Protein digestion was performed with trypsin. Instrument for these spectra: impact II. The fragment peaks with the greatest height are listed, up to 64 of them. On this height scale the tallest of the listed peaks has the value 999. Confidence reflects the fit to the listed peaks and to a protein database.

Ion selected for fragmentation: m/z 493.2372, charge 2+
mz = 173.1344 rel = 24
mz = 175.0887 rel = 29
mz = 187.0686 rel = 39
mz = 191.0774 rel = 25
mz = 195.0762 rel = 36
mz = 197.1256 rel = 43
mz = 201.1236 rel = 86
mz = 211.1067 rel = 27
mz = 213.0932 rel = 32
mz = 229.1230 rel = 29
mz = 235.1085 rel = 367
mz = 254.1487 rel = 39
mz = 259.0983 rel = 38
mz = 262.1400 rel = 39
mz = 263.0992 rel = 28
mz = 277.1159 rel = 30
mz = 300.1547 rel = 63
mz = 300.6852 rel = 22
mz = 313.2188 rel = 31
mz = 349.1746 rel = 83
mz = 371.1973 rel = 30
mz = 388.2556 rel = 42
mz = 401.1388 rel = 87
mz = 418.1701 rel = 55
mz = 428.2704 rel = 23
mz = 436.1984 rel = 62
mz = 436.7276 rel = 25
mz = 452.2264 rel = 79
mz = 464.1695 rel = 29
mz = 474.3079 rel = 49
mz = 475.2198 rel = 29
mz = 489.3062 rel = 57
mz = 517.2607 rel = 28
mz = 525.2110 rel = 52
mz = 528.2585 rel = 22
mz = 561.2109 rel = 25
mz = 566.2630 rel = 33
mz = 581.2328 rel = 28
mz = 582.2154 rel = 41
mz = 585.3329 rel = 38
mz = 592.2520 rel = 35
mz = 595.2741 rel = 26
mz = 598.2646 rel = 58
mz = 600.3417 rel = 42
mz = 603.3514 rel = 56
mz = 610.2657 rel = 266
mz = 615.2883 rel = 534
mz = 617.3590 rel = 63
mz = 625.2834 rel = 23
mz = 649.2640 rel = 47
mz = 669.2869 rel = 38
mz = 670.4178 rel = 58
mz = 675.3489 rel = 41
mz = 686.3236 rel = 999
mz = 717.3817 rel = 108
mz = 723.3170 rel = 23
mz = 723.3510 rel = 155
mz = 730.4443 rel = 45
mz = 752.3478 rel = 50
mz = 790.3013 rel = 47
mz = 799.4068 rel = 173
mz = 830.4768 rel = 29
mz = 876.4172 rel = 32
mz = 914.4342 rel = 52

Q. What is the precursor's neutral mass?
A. 984.460 Da. Working: subtract the proton mass 1.00728 from the m/z, then multiply by 2.

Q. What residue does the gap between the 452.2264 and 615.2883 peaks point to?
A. The distance between the peaks is 163.0619, which fits the residue mass of tyrosine (Y), 163.0633.

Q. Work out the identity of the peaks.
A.
y3: 452.2264
y4: 615.2883
y5: 686.3236
y6: 799.4068
y7: 914.4342
b2: 187.0686
b3: 300.1547
y4-NH3: 598.2646
int AY: 235.1085

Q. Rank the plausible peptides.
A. ADIAYNYR - very high

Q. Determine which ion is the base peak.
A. m/z 686.3236 = y5; the last 5 residues (AYNYR), charge 1+.

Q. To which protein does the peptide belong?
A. Phenylalanine-4-hydroxylase (Pah, P04176), residues 162 to 169.